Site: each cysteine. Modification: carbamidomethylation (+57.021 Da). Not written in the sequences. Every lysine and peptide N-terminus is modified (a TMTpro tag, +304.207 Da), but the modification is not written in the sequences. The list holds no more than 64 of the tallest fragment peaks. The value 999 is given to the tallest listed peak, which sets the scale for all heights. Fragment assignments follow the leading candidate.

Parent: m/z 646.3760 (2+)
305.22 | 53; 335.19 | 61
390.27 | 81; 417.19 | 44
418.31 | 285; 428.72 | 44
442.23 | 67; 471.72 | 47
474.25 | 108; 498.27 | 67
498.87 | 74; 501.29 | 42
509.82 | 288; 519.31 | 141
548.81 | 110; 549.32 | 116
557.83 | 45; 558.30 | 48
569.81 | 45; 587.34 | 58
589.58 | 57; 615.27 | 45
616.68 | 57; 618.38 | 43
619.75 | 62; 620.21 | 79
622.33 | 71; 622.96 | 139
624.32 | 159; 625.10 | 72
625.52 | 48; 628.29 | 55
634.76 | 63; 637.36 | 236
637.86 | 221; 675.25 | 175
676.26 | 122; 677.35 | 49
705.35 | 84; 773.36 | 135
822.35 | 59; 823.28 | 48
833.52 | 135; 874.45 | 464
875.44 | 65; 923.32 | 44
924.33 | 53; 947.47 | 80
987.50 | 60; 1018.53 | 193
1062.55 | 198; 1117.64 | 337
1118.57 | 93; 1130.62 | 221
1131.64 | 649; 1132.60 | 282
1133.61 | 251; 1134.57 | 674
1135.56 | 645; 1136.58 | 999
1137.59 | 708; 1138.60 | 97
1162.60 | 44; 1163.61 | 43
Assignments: y5 = 587.34, y6 +W = 773.36, y7 +T = 874.45, b1 +L = 418.31, b2 +T = 519.31, b3 +W = 705.35, b4 +Q = 833.52, b5 +N = 947.47, b6 +A = 1018.53, b7 +V = 1117.64, y4-NH3 = 442.23, b2-H2O = 501.29, a1 = 390.27, precursor-H2O(2+) = 637.36, y7+i = 875.44, b7+i = 1118.57
Candidates:
1. LTWQNAVR (near certain)
Elemental formula: C52[13C]7H95N15[15N]2O15 | Calculated mass: 1290.7369 Da | Error: +0.4 ppm | Explained intensity: 24% | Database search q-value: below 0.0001 | Protein match: Putative dipeptidase (KY5_3220c, A0A291Q9J8) | Organism: Streptomyces formicae | Order taken from the database: none

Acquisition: The sample under study is from Streptomyces formicae. Recorded for this sample: material: whole-cell biomass; medium: SFM agar; time: 5 days growth. enzyme=trypsin. The fragmentation method was CID, and the measurements were made on Orbitrap Eclipse. Fragments were measured at unit resolution, so match them within 0.5 m/z.